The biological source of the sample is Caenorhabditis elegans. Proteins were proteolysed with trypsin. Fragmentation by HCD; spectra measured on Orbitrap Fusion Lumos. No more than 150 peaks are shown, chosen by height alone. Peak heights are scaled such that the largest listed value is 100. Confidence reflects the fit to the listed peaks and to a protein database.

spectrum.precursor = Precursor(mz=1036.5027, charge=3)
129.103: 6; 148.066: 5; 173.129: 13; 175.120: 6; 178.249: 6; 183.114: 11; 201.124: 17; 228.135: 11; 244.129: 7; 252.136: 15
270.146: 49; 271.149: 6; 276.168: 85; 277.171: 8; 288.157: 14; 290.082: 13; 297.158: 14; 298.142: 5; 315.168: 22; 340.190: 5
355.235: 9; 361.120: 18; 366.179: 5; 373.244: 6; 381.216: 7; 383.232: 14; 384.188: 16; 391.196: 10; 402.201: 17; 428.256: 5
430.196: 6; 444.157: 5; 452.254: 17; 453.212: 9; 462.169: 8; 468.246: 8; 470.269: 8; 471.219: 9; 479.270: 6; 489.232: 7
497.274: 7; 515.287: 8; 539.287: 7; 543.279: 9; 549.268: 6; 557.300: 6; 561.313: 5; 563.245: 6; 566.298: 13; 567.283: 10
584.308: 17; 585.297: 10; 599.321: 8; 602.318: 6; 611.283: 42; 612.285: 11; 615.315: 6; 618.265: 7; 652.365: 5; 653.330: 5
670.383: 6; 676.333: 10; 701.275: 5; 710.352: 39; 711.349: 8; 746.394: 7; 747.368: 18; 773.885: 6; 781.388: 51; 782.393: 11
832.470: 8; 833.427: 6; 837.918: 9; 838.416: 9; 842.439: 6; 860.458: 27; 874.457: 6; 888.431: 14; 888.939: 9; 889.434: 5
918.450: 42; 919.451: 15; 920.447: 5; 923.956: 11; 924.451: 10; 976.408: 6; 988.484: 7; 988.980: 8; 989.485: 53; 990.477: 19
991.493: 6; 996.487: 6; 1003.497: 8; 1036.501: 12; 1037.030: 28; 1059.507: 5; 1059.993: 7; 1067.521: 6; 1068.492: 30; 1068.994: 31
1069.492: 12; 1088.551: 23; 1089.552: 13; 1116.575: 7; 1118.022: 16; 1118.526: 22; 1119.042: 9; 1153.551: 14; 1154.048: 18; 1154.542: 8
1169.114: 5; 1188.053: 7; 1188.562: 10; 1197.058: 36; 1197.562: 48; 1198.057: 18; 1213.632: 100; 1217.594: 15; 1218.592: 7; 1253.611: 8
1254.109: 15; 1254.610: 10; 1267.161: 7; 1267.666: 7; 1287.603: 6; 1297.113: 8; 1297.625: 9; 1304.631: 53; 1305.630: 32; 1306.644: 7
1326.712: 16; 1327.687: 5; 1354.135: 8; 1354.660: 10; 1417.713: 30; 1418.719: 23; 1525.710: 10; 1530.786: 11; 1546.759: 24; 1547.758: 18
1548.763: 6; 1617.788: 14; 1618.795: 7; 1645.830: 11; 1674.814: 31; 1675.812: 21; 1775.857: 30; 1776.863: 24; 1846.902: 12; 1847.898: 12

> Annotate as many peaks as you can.
mz,ion
173.13,a2
175.12,y1
183.11,b2-H2O
201.12,b2
228.14,internal IN
270.15,b3-H2O
271.15,b3-H2O isotope
276.17,y2
277.17,y2 isotope
288.16,b3
290.08,internal C(+57.02)E
297.16,internal SIN-H2O
315.17,internal SIN
361.12,internal C(+57.02)EA
383.23,b4-H2O
391.20,y3
402.20,internal SSIN
428.26,internal INSI
462.17,internal C(+57.02)EAT
497.27,b5-H2O
515.29,b5
584.31,b6-H2O
585.30,b6-NH3
602.32,b6
611.28,y5
612.29,y5 isotope
710.35,y6
773.89,y14²⁺
781.39,y7
782.39,y7 isotope
837.92,y16²⁺
838.42,y16²⁺ isotope
888.43,y17²⁺
888.94,y17²⁺ isotope
889.43,y17²⁺ 2nd isotope
918.45,y8
919.45,y8 isotope
920.45,y8 2nd isotope
923.96,y18²⁺
924.45,y18²⁺ isotope
988.48,y19²⁺
988.98,y19²⁺ isotope
989.49,y9
1059.99,y20-NH3²⁺
1068.49,y20²⁺
1068.99,y20²⁺ isotope
1069.49,y20²⁺ 2nd isotope
1088.55,y10
1089.55,y10 isotope
1118.02,y21²⁺
1118.53,y21²⁺ isotope
1153.55,y22²⁺
1154.05,y22²⁺ isotope
1154.54,y22²⁺ 2nd isotope
1188.05,y23-H2O²⁺
1188.56,y23-H2O²⁺ isotope
1197.06,y23²⁺
1197.56,y23²⁺ isotope
1198.06,y23²⁺ 2nd isotope
1217.59,y11
1218.59,y11 isotope
1253.61,y24²⁺
1254.11,y24²⁺ isotope
1254.61,y24²⁺ 2nd isotope
1287.60,y12-NH3
1297.11,y25²⁺
1297.63,y25²⁺ isotope
1304.63,y12
1305.63,y12 isotope
1306.64,y12 2nd isotope
1354.14,y26²⁺
1417.71,y13
1418.72,y13 isotope
1546.76,y14
1547.76,y14 isotope
1548.76,y14 2nd isotope
1617.79,y15
1618.80,y15 isotope
1674.81,y16
1675.81,y16 isotope
1775.86,y17
1776.86,y17 isotope
1846.90,y18
1847.90,y18 isotope

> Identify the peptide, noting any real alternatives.
ISSINSISAVC(+57.02)EATGAEISEVAHAVGYDTR
Match confidence: confident, 99%
Not ruled out: none found